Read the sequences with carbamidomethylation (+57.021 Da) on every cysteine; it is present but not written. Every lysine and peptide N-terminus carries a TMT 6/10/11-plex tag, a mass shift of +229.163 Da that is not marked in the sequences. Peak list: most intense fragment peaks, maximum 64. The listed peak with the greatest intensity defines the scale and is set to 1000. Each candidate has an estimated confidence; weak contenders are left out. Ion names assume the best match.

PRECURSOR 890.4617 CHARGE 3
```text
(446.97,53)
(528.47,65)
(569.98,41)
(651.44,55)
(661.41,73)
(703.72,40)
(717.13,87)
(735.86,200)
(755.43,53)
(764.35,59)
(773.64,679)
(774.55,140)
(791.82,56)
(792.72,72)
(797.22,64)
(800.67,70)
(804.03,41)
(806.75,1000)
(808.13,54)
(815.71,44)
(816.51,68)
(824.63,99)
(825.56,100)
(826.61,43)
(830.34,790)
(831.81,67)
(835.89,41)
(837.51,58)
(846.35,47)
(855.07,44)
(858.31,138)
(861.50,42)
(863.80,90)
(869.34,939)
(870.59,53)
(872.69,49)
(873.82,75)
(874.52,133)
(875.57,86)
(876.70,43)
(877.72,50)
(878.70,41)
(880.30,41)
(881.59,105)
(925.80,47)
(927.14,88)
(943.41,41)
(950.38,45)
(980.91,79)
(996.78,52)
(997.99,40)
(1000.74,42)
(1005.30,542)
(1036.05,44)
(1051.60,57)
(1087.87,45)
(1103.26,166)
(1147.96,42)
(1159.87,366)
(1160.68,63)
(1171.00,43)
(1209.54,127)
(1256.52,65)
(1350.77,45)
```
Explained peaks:
m/z 661.41: y6
m/z 874.52: y8 +GR
m/z 1350.77: y12
m/z 808.13: y14(2+) +TY
m/z 755.43: b5
m/z 717.13: b10(2+)
m/z 927.14: b14(2+)
m/z 1005.30: b15(2+) +R
m/z 1103.26: b17(2+) +PV
m/z 735.86: b17(3+)
m/z 1159.87: b18(2+) +I
m/z 773.64: b18(3+)
m/z 1209.54: b19(2+) +V
m/z 806.75: b19(3+)
m/z 830.34: b20(3+) +A
m/z 875.57: y8+i
Peptide call: APDELHYTYLDTFGRPVIVAY
P(correct): 99%
Modifications: only the fixed ones
Share of listed intensity explained: 55%
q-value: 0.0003
Source protein: Dolichyl-diphosphooligosaccharide--protein glycosyltransferase subunit 1 (Rpn1, P07153)
Location: 390-410

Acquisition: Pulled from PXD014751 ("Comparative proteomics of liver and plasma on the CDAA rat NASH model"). The sample originates from Rattus norvegicus. The proteins were cleaved with trypsin. Fragmentation by CID; spectra measured on Orbitrap Fusion Lumos. The fragment scans are low resolution (about ±0.5 m/z).